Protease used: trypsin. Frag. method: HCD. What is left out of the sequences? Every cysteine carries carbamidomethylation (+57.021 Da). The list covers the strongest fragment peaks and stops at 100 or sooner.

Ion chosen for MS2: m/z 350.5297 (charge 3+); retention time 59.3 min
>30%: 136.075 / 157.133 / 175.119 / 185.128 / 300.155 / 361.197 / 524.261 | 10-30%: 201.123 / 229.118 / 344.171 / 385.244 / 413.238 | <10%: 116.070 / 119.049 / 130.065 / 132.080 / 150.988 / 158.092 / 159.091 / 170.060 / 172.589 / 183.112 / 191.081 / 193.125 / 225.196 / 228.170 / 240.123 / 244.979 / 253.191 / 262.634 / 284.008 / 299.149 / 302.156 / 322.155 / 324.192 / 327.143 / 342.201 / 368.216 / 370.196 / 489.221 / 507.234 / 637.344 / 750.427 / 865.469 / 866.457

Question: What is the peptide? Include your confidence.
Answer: AIDLLYWR
Probability correct: 0.99
Alternative assignments: none

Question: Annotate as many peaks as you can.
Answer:
imm(Y): 136.075
a2: 157.133
y1-NH3: 158.092
imm(W): 159.091
y2-NH3 2+: 172.589
y1: 175.119
b2: 185.128
internal ID-CO: 201.123
internal ID: 229.118
y3 2+: 262.634
b3: 300.155
internal IDL: 342.201
y2-NH3: 344.171
y2: 361.197
a4: 385.244
b4: 413.238
y3-NH3: 507.234
y3: 524.261
y4: 637.344
y5: 750.427

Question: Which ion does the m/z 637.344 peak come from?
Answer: m/z 637.344 is identified as y4, representing the last 4 residues (LYWR), charge 1+.

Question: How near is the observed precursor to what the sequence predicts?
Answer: The theoretical value, m/z 350.5308, yields a relative error of -3.1 ppm.

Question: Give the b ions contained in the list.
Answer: b2, b3 and b4.

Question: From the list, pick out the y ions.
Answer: y1, y2, y3, y4 and y5.